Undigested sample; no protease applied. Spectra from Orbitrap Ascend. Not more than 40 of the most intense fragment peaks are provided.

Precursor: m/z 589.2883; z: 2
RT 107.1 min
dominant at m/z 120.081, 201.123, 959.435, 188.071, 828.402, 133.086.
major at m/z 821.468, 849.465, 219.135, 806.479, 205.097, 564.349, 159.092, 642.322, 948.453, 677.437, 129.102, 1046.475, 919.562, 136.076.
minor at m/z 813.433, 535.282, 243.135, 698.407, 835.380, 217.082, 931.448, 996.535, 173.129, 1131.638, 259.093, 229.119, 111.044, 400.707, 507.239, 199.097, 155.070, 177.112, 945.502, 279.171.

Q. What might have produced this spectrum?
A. DERQLWMSL
ID confidence: confident, 98%
Other possibilities: n/a

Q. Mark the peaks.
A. imm. W 159.092 | y2-H2O 201.123 | a2 217.082 | y2 219.135 | b5 642.322 | b6 828.402 | a7 931.448 | b7 959.435 | b8 1046.475

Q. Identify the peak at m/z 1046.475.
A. The signal at m/z 1046.475 corresponds to b8, namely the first 8 residues (DERQLWMS), charge 1+.